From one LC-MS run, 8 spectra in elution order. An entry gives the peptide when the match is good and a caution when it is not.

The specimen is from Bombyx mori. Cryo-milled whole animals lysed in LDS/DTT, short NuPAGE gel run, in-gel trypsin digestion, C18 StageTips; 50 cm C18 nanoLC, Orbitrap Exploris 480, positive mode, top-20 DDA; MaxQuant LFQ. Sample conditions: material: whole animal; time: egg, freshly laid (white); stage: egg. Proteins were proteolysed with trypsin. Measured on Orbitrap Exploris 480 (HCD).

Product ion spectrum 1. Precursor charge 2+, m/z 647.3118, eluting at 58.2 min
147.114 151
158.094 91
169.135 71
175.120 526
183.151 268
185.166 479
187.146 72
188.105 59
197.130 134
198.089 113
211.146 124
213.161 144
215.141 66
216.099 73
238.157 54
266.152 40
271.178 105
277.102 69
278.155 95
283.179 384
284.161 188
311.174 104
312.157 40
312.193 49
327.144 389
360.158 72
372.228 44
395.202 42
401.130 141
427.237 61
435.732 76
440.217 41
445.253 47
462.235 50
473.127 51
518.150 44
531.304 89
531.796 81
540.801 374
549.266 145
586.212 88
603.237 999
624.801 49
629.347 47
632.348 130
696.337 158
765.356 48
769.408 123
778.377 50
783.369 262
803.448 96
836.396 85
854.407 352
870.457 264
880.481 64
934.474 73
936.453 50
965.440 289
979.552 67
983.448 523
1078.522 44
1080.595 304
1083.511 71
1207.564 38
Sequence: NTIE[Dehydrated]ASFSSAER
Chance of being right: 0.65
Alternative assignments: NT[Dehydrated]IEASFSSAER 0.05; none of these 0.30
Ions assigned (best match):
147.114 151 n/a
158.094 91 y1-NH3
169.135 71 n/a
175.120 526 y1
183.151 268 n/a
185.166 479 n/a
187.146 72 n/a
188.105 59 a2
197.130 134 n/a
198.089 113 b2-H2O
211.146 124 n/a
213.161 144 n/a
215.141 66 n/a
216.099 73 b2
238.157 54 n/a
266.152 40 n/a
271.178 105 n/a
277.102 69 n/a
278.155 95 n/a
283.179 384 n/a
284.161 188 n/a
311.174 104 b3-H2O
312.157 40 b3-NH3
312.193 49 n/a
327.144 389 n/a
360.158 72 n/a
372.228 44 n/a
395.202 42 n/a
401.130 141 n/a
427.237 61 n/a
435.732 76 n/a
440.217 41 b4
445.253 47 n/a
462.235 50 y4
473.127 51 n/a
518.150 44 n/a
531.304 89 n/a
531.796 81 n/a
540.801 374 n/a
549.266 145 y5
586.212 88 n/a
603.237 999 n/a
624.801 49 n/a
629.347 47 n/a
632.348 130 n/a
696.337 158 y6
765.356 48 y7-H2O
769.408 123 n/a
778.377 50 n/a
783.369 262 y7
803.448 96 n/a
836.396 85 y8-H2O
854.407 352 y8
870.457 264 n/a
880.481 64 n/a
934.474 73 n/a
936.453 50 n/a
965.440 289 y9
979.552 67 n/a
983.448 523 n/a
1078.522 44 y10
1080.595 304 n/a
1083.511 71 n/a
1207.564 38 n/a

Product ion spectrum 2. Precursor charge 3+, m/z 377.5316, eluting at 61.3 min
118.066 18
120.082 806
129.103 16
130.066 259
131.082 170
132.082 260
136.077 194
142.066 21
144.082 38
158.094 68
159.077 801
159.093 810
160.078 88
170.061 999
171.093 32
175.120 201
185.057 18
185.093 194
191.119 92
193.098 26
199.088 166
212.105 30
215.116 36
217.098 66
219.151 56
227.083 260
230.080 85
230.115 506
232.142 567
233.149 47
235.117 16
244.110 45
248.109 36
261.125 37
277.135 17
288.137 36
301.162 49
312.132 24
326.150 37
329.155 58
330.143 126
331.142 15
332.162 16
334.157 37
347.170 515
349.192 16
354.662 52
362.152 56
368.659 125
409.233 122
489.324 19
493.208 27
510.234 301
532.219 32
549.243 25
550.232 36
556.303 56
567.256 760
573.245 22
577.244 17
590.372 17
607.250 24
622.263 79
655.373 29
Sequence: FVN[Deamidated]NVFPHR
Chance of being right: 0.15
Alternative assignments: FVNN[Deamidated]VFPHR 0.10; none of these 0.75
Ions assigned (best match):
118.066 18 n/a
120.082 806 imm(F)
129.103 16 n/a
130.066 259 n/a
131.082 170 n/a
132.082 260 n/a
136.077 194 n/a
142.066 21 n/a
144.082 38 n/a
158.094 68 y1-NH3
159.077 801 n/a
159.093 810 n/a
160.078 88 n/a
170.061 999 n/a
171.093 32 n/a
175.120 201 y1
185.057 18 n/a
185.093 194 n/a
191.119 92 n/a
193.098 26 n/a
199.088 166 n/a
212.105 30 n/a
215.116 36 n/a
217.098 66 n/a
219.151 56 a2
227.083 260 n/a
230.080 85 n/a
230.115 506 n/a
232.142 567 n/a
233.149 47 n/a
235.117 16 n/a
244.110 45 n/a
248.109 36 n/a
261.125 37 n/a
277.135 17 n/a
288.137 36 n/a
301.162 49 n/a
312.132 24 n/a
326.150 37 n/a
329.155 58 n/a
330.143 126 n/a
331.142 15 n/a
332.162 16 n/a
334.157 37 n/a
347.170 515 n/a
349.192 16 n/a
354.662 52 n/a
362.152 56 n/a
368.659 125 n/a
409.233 122 y3
489.324 19 n/a
493.208 27 n/a
510.234 301 n/a
532.219 32 n/a
549.243 25 n/a
550.232 36 n/a
556.303 56 y4
567.256 760 n/a
573.245 22 n/a
577.244 17 n/a
590.372 17 n/a
607.250 24 n/a
622.263 79 n/a
655.373 29 y5

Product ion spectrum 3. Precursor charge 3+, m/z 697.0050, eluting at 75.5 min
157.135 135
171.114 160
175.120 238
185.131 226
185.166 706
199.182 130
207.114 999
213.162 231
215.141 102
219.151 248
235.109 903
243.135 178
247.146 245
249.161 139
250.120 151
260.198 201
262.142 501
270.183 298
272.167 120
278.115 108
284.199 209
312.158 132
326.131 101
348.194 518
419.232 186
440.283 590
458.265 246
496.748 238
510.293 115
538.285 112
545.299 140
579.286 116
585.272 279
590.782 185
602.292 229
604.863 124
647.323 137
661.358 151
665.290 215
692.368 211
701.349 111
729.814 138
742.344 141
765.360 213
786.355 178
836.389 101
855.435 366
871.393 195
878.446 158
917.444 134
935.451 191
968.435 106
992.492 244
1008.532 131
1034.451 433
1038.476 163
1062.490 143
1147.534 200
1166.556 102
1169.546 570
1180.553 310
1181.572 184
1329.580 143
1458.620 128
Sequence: AYLAVIEC[Carbamidomethyl]PC[Carbamidomethyl]GH[Carbamidomethyl]SANEIK
Chance of being right: 0.70
Alternative assignments: none of these 0.30
Ions assigned:
157.135 135 n/a
171.114 160 n/a
175.120 238 n/a
185.131 226 n/a
185.166 706 n/a
199.182 130 n/a
207.114 999 a2
213.162 231 n/a
215.141 102 n/a
219.151 248 n/a
235.109 903 b2
243.135 178 n/a
247.146 245 n/a
249.161 139 n/a
250.120 151 n/a
260.198 201 y2
262.142 501 n/a
270.183 298 n/a
272.167 120 n/a
278.115 108 n/a
284.199 209 int. LAV
312.158 132 n/a
326.131 101 n/a
348.194 518 b3
419.232 186 b4
440.283 590 n/a
458.265 246 n/a
496.748 238 n/a
510.293 115 n/a
538.285 112 n/a
545.299 140 n/a
579.286 116 n/a
585.272 279 y10++
590.782 185 n/a
602.292 229 n/a
604.863 124 n/a
647.323 137 n/a
661.358 151 y6
665.290 215 y11++
692.368 211 n/a
701.349 111 n/a
729.814 138 y12++
742.344 141 n/a
765.360 213 n/a
786.355 178 y13++
836.389 101 n/a
855.435 366 y7
871.393 195 n/a
878.446 158 n/a
917.444 134 n/a
935.451 191 n/a
968.435 106 n/a
992.492 244 n/a
1008.532 131 n/a
1034.451 433 n/a
1038.476 163 n/a
1062.490 143 n/a
1147.534 200 n/a
1166.556 102 n/a
1169.546 570 y10
1180.553 310 n/a
1181.572 184 n/a
1329.580 143 y11
1458.620 128 y12

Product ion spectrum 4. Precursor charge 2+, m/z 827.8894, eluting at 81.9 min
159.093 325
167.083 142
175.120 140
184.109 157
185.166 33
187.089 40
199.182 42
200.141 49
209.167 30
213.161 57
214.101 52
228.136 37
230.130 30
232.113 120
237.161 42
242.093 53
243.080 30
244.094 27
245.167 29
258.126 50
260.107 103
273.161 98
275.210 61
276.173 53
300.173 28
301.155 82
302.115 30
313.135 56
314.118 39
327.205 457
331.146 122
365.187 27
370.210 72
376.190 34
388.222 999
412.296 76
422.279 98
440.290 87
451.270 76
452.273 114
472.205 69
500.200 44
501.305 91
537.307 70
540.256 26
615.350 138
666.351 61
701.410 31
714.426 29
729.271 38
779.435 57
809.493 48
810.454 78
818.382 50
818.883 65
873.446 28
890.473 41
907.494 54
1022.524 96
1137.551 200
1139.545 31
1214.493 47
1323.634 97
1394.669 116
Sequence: QMAWDDQLEDFKK isolated at M+1
Chance of being right: 0.99
Modifications: none | Formula: C73H108N18O24S | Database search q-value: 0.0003 | Order not fixed by the main ion series: Q1-M2
Ions assigned:
159.093 325 imm(W)
167.083 142 n/a
175.120 140 n/a
184.109 157 n/a
185.166 33 n/a
187.089 40 n/a
199.182 42 n/a
200.141 49 n/a
209.167 30 n/a
213.161 57 n/a
214.101 52 n/a
228.136 37 n/a
230.130 30 n/a
232.113 120 a2
237.161 42 n/a
242.093 53 n/a
243.080 30 b2-NH3
244.094 27 n/a
245.167 29 n/a
258.126 50 n/a
260.107 103 b2
273.161 98 n/a
275.210 61 y2
276.173 53 n/a
300.173 28 n/a
301.155 82 n/a
302.115 30 n/a
313.135 56 b3-H2O
314.118 39 b3-NH3
327.205 457 n/a
331.146 122 b3
365.187 27 n/a
370.210 72 n/a
376.190 34 n/a
388.222 999 n/a
412.296 76 n/a
422.279 98 y3
440.290 87 n/a
451.270 76 n/a
452.273 114 n/a
472.205 69 int. DDQL
500.200 44 b4-NH3
501.305 91 n/a
537.307 70 y4
540.256 26 n/a
615.350 138 n/a
666.351 61 y5
701.410 31 n/a
714.426 29 n/a
729.271 38 b6-H2O
779.435 57 y6
809.493 48 n/a
810.454 78 n/a
818.382 50 parent-H2O++
818.883 65 parent-NH3++
873.446 28 n/a
890.473 41 y7-NH3
907.494 54 y7
1022.524 96 y8
1137.551 200 y9
1139.545 31 n/a
1214.493 47 b10-H2O
1323.634 97 y10
1394.669 116 y11

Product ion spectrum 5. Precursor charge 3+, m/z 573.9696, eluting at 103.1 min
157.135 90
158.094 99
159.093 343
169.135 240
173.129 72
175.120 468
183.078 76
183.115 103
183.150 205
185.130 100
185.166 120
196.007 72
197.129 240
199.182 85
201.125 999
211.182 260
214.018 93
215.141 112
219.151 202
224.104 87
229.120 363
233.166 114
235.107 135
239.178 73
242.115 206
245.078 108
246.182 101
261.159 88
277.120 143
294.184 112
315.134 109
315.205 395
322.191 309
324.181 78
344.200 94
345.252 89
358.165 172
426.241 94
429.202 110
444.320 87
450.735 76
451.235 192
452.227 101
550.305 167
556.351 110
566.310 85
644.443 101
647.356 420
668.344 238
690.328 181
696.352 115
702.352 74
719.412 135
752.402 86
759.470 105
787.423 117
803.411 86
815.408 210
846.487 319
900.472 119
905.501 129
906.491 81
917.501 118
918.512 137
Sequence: LDEIAAEMSDSIVVVK isolated at M+1
Chance of being right: 0.99
Modifications: none | Formula: C74H127N17O27S | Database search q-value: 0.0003 | Order not fixed by the main ion series: I4-M8, S11-I12, V15-K16
Ions assigned:
157.135 90 n/a
158.094 99 n/a
159.093 343 n/a
169.135 240 n/a
173.129 72 y3++
175.120 468 n/a
183.078 76 n/a
183.115 103 n/a
183.150 205 n/a
185.130 100 n/a
185.166 120 n/a
196.007 72 n/a
197.129 240 n/a
199.182 85 n/a
201.125 999 a2
211.182 260 n/a
214.018 93 n/a
215.141 112 n/a
219.151 202 n/a
224.104 87 n/a
229.120 363 b2
233.166 114 n/a
235.107 135 n/a
239.178 73 n/a
242.115 206 n/a
245.078 108 n/a
246.182 101 y2
261.159 88 n/a
277.120 143 n/a
294.184 112 n/a
315.134 109 n/a
315.205 395 n/a
322.191 309 n/a
324.181 78 n/a
344.200 94 n/a
345.252 89 y3
358.165 172 b3
426.241 94 n/a
429.202 110 int. DEIA
444.320 87 y4
450.735 76 n/a
451.235 192 n/a
452.227 101 n/a
550.305 167 n/a
556.351 110 n/a
566.310 85 n/a
644.443 101 y6
647.356 420 n/a
668.344 238 n/a
690.328 181 n/a
696.352 115 n/a
702.352 74 n/a
719.412 135 n/a
752.402 86 n/a
759.470 105 y7
787.423 117 n/a
803.411 86 y15++
815.408 210 n/a
846.487 319 y8
900.472 119 n/a
905.501 129 n/a
906.491 81 n/a
917.501 118 n/a
918.512 137 n/a

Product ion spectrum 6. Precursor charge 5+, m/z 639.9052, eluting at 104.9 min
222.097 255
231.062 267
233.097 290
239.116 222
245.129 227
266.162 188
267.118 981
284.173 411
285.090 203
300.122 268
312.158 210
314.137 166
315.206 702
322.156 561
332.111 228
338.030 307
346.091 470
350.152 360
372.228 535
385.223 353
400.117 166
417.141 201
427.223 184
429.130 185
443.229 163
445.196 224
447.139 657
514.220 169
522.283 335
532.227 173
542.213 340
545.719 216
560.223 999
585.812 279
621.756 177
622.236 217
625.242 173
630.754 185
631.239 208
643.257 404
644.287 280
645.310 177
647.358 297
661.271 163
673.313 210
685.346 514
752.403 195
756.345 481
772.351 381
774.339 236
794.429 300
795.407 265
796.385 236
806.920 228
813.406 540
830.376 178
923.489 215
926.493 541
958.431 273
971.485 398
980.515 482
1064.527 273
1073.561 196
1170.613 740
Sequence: ITDDDLTMYWDDVK[Carbamidomethyl]EQPFLQYHTHK
Chance of being right: 0.65
Alternative assignments: none of these 0.35
Ions assigned:
222.097 255 n/a
231.062 267 n/a
233.097 290 n/a
239.116 222 n/a
245.129 227 n/a
266.162 188 y2-H2O
267.118 981 n/a
284.173 411 y2
285.090 203 n/a
300.122 268 n/a
312.158 210 b3-H2O
314.137 166 n/a
315.206 702 n/a
322.156 561 n/a
332.111 228 int. TDD
338.030 307 n/a
346.091 470 int. DDD
350.152 360 n/a
372.228 535 n/a
385.223 353 y3
400.117 166 n/a
417.141 201 int. WDD
427.223 184 n/a
429.130 185 n/a
443.229 163 int. K[Carbamidomethyl]EQ
445.196 224 b4
447.139 657 int. TDDD
514.220 169 n/a
522.283 335 y4
532.227 173 a5
542.213 340 b5-H2O
545.719 216 n/a
560.223 999 b5
585.812 279 y9++
621.756 177 n/a
622.236 217 n/a
625.242 173 n/a
630.754 185 n/a
631.239 208 n/a
643.257 404 n/a
644.287 280 n/a
645.310 177 a6
647.358 297 n/a
661.271 163 n/a
673.313 210 b6
685.346 514 y5
752.403 195 n/a
756.345 481 b7-H2O
772.351 381 n/a
774.339 236 n/a
794.429 300 n/a
795.407 265 n/a
796.385 236 y6-NH3
806.920 228 y12++
813.406 540 y6
830.376 178 n/a
923.489 215 n/a
926.493 541 y7
958.431 273 n/a
971.485 398 y15++
980.515 482 n/a
1064.527 273 y16++
1073.561 196 y8
1170.613 740 y9

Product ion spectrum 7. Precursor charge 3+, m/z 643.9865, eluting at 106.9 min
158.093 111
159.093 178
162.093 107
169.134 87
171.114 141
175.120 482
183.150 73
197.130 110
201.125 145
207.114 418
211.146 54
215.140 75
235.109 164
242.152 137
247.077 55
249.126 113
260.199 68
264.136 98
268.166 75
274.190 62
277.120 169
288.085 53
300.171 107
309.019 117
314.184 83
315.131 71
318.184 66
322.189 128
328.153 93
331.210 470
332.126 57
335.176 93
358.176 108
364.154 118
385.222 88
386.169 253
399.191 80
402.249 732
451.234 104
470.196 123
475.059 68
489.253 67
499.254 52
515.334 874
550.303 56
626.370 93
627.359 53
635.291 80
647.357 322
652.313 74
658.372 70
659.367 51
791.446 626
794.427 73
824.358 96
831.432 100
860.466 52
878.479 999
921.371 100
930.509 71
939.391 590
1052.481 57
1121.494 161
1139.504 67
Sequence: [Acetyl]-FKGNYGDDISFELAGVR
Chance of being right: 0.80
Alternative assignments: none of these 0.20
Ions assigned:
158.093 111 y1-NH3
159.093 178 n/a
162.093 107 a1
169.134 87 n/a
171.114 141 n/a
175.120 482 y1
183.150 73 n/a
197.130 110 n/a
201.125 145 int. IS
207.114 418 int. SF-CO
211.146 54 n/a
215.140 75 n/a
235.109 164 int. SF
242.152 137 int. LAG
247.077 55 n/a
249.126 113 int. FE-CO
260.199 68 n/a
264.136 98 n/a
268.166 75 n/a
274.190 62 y2
277.120 169 int. FE
288.085 53 int. GDD
300.171 107 b2-H2O
309.019 117 n/a
314.184 83 y3-NH3
315.131 71 n/a
318.184 66 b2
322.189 128 n/a
328.153 93 n/a
331.210 470 y3
332.126 57 n/a
335.176 93 n/a
358.176 108 b3-NH3
364.154 118 int. SFE
385.222 88 y4-NH3
386.169 253 n/a
399.191 80 n/a
402.249 732 y4
451.234 104 n/a
470.196 123 b8++
475.059 68 n/a
489.253 67 b4
499.254 52 n/a
515.334 874 y5
550.303 56 n/a
626.370 93 y6-H2O
627.359 53 n/a
635.291 80 b5-NH3
647.357 322 n/a
652.313 74 b5
658.372 70 n/a
659.367 51 n/a
791.446 626 y7
794.427 73 n/a
824.358 96 b7
831.432 100 n/a
860.466 52 y8-H2O
878.479 999 y8
921.371 100 b8-H2O
930.509 71 n/a
939.391 590 b8
1052.481 57 b9
1121.494 161 b10-H2O
1139.504 67 b10

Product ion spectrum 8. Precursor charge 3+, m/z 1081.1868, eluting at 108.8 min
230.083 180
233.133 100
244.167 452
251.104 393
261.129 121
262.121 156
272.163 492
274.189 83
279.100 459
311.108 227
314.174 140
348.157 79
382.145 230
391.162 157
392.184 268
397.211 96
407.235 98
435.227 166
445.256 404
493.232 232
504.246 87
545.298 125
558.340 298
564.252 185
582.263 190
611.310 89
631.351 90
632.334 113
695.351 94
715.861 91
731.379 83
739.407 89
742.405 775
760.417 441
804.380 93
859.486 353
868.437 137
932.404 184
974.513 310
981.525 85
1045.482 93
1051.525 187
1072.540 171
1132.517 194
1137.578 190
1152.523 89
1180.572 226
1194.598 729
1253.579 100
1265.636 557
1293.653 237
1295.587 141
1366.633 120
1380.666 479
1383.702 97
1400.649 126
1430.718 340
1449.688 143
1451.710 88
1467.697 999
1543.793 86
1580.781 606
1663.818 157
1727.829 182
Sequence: DYLTPEGLVDKPELYAAAYSLNEENSDPK
Chance of being right: 0.90
Modifications: none | Formula: C144H217N33O52 | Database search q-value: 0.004 | Order not fixed by the main ion series: D1-Y2, P5-A17, N22-D27, P28-K29
Ions assigned:
230.083 180 n/a
233.133 100 n/a
244.167 452 y2
251.104 393 a2
261.129 121 n/a
262.121 156 n/a
272.163 492 n/a
274.189 83 n/a
279.100 459 b2
311.108 227 n/a
314.174 140 n/a
348.157 79 n/a
382.145 230 n/a
391.162 157 n/a
392.184 268 b3
397.211 96 n/a
407.235 98 n/a
435.227 166 n/a
445.256 404 n/a
493.232 232 b4
504.246 87 n/a
545.298 125 n/a
558.340 298 n/a
564.252 185 n/a
582.263 190 n/a
611.310 89 n/a
631.351 90 n/a
632.334 113 n/a
695.351 94 n/a
715.861 91 n/a
731.379 83 n/a
739.407 89 n/a
742.405 775 n/a
760.417 441 n/a
804.380 93 n/a
859.486 353 n/a
868.437 137 n/a
932.404 184 y8
974.513 310 n/a
981.525 85 n/a
1045.482 93 y9
1051.525 187 n/a
1072.540 171 n/a
1132.517 194 y10
1137.578 190 n/a
1152.523 89 n/a
1180.572 226 n/a
1194.598 729 n/a
1253.579 100 n/a
1265.636 557 n/a
1293.653 237 n/a
1295.587 141 y11
1366.633 120 y12
1380.666 479 n/a
1383.702 97 n/a
1400.649 126 n/a
1430.718 340 n/a
1449.688 143 n/a
1451.710 88 n/a
1467.697 999 n/a
1543.793 86 n/a
1580.781 606 n/a
1663.818 157 n/a
1727.829 182 n/a